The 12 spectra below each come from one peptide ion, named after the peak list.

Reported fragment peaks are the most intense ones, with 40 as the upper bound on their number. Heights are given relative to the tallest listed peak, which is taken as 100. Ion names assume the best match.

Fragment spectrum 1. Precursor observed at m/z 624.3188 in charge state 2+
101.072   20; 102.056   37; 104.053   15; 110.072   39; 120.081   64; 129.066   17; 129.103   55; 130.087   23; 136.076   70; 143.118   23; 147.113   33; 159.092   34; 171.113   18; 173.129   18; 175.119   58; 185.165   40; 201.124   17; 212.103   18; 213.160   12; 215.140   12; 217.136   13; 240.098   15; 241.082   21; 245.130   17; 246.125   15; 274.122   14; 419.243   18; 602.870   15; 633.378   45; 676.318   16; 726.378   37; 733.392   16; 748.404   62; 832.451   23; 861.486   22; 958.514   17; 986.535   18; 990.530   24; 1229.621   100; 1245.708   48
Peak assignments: 748.404: y6; 175.119: y1; 633.378: y5; 102.056: imm(E); 990.530: y8; 861.486: y7; 241.082: b2-17; 101.072: a1; 419.243: y3; 104.053: imm(M); 240.098: b2-18
Proposed sequence: QEELDTLMLR
Probability correct: 99%
Could also be: nothing close

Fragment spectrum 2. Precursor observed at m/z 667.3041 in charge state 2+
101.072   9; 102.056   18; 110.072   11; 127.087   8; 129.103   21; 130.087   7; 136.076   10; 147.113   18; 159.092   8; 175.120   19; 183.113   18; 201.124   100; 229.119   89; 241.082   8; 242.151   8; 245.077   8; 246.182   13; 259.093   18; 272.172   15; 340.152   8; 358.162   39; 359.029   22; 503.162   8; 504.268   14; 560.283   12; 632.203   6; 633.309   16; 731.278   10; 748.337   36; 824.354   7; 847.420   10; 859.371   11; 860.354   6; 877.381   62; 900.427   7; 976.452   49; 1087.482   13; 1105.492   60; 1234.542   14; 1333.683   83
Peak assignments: 201.124: a2; 229.119: b2; 877.381: y7; 1105.492: y9; 976.452: y8; 358.162: b3; 748.337: y6; 129.103: y1-18; 102.056: imm(E); 259.093: int EE; 147.113: y1; 633.309: y5; 1234.542: y10; 504.268: y4; 1087.482: y9-18; 246.182: y2; 859.371: y7-18; 241.082: int EE-18; 245.077: int ED; 340.152: b3-18; 503.162: int EDEE; 130.087: y1-17; 860.354: y7-17
Proposed sequence: VEEVEDEEEVK
Probability correct: 99%
Could also be: nothing close

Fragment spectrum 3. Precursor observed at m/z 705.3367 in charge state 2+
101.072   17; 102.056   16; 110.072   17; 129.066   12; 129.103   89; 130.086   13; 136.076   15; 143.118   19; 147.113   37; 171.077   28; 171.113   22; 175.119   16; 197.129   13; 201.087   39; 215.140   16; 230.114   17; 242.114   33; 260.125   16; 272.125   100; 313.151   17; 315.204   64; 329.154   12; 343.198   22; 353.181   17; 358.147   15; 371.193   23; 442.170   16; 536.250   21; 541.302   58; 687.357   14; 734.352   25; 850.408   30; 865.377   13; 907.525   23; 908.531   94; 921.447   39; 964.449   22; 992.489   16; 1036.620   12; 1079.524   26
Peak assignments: 129.103: y1-18; 921.447: y9; 147.113: y1; 242.114: b3-18; 850.408: y8; 171.077: b2-18; 1079.524: y11; 536.250: y5; 230.114: int AAS; 313.151: b4-18; 992.489: y10; 260.125: b3; 130.086: y1-17
Proposed sequence: STAASAASNIGSNMK
Probability correct: 99%
Could also be: nothing close

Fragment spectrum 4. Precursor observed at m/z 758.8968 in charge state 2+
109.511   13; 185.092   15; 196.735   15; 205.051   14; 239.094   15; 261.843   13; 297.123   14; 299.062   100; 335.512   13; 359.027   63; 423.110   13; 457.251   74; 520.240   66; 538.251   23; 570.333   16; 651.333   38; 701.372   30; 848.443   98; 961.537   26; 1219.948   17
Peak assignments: 848.443: y7; 457.251: y4; 651.333: b6-18; 701.372: y6; 961.537: y8; 538.251: b5-18; 570.333: y5
Proposed sequence: [-17.0265]-QLETTLFMLPANR
Probability correct: 90%
Could also be: nothing close

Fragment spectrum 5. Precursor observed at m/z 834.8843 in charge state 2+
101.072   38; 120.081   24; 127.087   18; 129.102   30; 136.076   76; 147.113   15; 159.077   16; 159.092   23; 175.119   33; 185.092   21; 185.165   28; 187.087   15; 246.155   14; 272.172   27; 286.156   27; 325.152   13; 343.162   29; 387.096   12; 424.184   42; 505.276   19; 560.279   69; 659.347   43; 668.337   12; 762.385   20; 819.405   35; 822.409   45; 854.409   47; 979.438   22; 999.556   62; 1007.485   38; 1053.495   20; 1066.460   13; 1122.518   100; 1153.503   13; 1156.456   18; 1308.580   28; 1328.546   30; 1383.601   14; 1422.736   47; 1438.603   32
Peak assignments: 136.076: imm(Y); 854.409: y8; 101.072: imm(Q); 1438.603: y13-18; 129.102: y1-18; 1328.546: y12; 185.165: a2; 120.081: imm(F); 1053.495: y10; 505.276: y5; 147.113: y1; 668.337: y6
Proposed sequence: VLQC[+57.0215]DAQGEYGGPFK
Probability correct: 90%
Could also be: nothing close

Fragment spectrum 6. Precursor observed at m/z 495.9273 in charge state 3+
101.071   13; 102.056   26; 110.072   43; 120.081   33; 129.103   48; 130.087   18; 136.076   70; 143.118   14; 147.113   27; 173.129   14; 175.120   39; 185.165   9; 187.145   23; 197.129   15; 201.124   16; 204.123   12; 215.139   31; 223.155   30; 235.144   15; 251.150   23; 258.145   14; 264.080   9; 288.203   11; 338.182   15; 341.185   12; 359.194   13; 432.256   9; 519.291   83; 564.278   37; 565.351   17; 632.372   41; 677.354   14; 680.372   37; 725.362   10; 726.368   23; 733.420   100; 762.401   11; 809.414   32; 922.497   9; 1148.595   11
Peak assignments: 136.076: imm(Y); 110.072: imm(H); 175.120: y1; 680.372: y5; 564.278: b5; 809.414: y6; 223.155: a2; 102.056: imm(E); 251.150: b2; 565.351: y4; 338.182: b3; 677.354: b6; 1148.595: y9; 922.497: y7
Proposed sequence: HISPELEDYVKR
Probability correct: 99%
Could also be: nothing close

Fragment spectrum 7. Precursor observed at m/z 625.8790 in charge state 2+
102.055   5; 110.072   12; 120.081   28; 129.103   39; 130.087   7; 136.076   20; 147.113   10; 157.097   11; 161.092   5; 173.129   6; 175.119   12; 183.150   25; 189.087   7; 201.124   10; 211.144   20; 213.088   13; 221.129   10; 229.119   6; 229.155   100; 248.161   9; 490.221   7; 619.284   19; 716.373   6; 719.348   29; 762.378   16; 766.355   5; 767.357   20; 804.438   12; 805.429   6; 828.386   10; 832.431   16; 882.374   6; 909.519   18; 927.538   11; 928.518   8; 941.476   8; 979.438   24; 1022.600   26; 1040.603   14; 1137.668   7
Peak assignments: 229.155: y2; 120.081: imm(F); 1022.600: b10; 183.150: a2; 211.144: b2; 909.519: y9-18; 1040.603: y10; 927.538: y9; 1137.668: y11
Proposed sequence: LPLGFKPTPAPL
Probability correct: 90%
Could also be: nothing close

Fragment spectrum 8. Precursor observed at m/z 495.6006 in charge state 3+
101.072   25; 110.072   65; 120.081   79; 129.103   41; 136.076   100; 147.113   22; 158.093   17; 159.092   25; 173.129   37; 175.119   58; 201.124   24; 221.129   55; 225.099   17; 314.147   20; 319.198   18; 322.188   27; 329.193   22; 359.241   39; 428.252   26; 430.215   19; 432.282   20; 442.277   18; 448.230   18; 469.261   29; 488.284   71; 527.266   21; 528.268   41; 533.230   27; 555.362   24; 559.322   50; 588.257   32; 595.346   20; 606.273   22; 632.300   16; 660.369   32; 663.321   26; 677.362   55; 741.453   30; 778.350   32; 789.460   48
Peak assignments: 120.081: imm(F); 488.284: y4; 110.072: imm(H); 175.119: y1; 559.322: y5; 359.241: y3; 660.369: y6; 469.261: b4; 322.188: b3; 101.072: imm(Q); 158.093: y1-17
Proposed sequence: ALHFLDQTAEAIR
Probability correct: 99%
Could also be: nothing close

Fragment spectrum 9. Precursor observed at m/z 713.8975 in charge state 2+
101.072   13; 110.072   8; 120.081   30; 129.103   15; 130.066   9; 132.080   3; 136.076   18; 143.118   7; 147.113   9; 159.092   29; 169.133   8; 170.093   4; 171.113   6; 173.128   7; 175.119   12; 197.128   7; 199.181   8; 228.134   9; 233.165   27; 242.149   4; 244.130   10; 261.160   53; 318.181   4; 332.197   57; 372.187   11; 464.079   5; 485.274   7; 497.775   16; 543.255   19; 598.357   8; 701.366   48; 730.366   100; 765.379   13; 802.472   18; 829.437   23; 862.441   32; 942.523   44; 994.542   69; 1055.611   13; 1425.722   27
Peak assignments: 730.366: y7; 942.523: y9; 829.437: y8; 1055.611: y10; 101.072: imm(Q); 175.119: y1; 372.187: b4; 244.130: b3; 598.357: b6; 485.274: b5; 242.149: int AGL
Proposed sequence: SGVQILVPGAGLC[+57.0215]R
Probability correct: 90%
Could also be: nothing close

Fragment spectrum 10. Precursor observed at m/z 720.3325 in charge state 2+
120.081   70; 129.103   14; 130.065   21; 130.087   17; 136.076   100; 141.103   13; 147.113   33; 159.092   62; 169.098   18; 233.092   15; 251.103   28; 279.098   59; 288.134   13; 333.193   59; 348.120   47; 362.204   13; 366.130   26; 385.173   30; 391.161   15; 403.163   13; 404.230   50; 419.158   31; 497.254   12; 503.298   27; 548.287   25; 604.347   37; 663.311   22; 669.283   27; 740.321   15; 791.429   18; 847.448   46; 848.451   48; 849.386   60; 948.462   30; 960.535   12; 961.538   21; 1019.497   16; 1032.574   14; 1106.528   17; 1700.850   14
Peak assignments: 120.081: imm(F); 159.092: imm(W); 849.386: y6; 147.113: y1; 948.462: y7; 548.287: y4; 663.311: y5; 130.087: y1-17; 1106.528: y9; 1019.497: y8; 129.103: y1-18; 362.204: y3; 403.163: b4-18
Proposed sequence: ADFSAVWDWNTK
Probability correct: 99%
Could also be: nothing close

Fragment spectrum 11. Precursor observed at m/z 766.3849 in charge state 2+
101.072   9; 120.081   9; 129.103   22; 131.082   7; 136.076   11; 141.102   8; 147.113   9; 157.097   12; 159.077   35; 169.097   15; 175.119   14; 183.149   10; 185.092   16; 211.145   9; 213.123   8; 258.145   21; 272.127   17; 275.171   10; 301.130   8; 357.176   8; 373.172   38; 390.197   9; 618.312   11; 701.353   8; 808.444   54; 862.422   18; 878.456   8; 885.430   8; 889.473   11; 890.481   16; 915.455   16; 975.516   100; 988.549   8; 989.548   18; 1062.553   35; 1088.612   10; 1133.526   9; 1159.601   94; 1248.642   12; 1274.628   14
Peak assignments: 975.516: y9; 1159.601: y11; 373.172: b4; 1062.553: y10; 159.077: b2; 129.103: y1-18; 258.145: b3; 272.127: int GVD; 185.092: int PS; 1274.628: y12; 157.097: int GV; 618.312: y6; 183.149: int PL-28; 275.171: y3; 120.081: imm(F); 211.145: int PL; 147.113: y1; 390.197: y4; 701.353: int PLFEVD; 878.456: y8; 131.082: a2
Proposed sequence: TGVDPSPLFEVDGAK
Probability correct: 99%
Could also be: nothing close

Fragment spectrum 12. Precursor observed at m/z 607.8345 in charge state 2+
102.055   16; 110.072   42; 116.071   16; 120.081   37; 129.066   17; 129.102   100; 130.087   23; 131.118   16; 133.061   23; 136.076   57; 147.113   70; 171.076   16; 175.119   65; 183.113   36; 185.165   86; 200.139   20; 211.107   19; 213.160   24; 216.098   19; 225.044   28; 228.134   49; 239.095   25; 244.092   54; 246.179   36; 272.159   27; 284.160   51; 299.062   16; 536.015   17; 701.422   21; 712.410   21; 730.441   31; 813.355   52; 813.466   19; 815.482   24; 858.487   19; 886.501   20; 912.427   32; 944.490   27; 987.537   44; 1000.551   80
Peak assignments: 129.102: y1-18; 147.113: y1; 228.134: b2; 987.537: y8; 246.179: y2; 730.441: y6; 130.087: y1-17; 200.139: a2; 211.107: b2-17; 858.487: y7; 102.055: imm(E)
Proposed sequence: LNEQEELIVK
Probability correct: 99%
Could also be: nothing close

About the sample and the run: Organism: Trypanosoma brucei. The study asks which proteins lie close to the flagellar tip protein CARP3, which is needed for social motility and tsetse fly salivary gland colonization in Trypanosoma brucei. For digestion, trypsin was used. MS/MS acquired on Q Exactive. Processing: isotope clusters collapsed and converted to charge 1; other peaks left as measured.